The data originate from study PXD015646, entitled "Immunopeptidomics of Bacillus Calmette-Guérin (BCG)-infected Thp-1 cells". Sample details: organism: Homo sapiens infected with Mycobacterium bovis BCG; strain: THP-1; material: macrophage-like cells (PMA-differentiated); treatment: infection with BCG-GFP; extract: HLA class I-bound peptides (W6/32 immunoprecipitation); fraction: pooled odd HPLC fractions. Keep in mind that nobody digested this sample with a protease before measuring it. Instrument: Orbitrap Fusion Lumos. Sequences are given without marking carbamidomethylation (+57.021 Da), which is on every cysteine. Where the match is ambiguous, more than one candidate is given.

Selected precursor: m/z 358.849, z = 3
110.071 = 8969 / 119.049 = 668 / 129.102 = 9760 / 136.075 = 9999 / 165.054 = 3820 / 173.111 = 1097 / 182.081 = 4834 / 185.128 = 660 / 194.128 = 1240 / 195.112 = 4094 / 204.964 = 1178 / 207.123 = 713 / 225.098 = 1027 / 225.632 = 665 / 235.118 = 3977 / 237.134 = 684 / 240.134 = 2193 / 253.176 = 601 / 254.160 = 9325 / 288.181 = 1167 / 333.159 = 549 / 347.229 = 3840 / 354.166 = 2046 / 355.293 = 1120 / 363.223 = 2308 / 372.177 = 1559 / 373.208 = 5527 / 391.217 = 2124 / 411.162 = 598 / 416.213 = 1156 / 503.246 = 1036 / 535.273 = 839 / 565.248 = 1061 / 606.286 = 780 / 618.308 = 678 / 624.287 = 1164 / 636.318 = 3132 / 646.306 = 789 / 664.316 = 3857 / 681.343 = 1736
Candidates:
  RPHSGEKTY, 99%
PTMs: none
Molecular formula: C46H71N15O15
Theoretical neutral mass: 1073.5254 Da
Neutral mass: 1073.525 Da
Peaks accounted for: 182.081 [y1] | 254.160 [b2] | 391.217 [b3] | 535.273 [b5] | 664.316 [b6] | 237.134 [b2-NH3] | 373.208 [b3-H2O] | 646.306 [b6-H2O] | 363.223 [a3] | 636.318 [a6] | 207.123 [internal PH-CO] | 225.098 [internal HS] | 235.118 [internal PH] | 411.162 [internal HSGE] | 416.213 [internal GEKT] | 110.071 [imm H] | 136.075 [imm Y]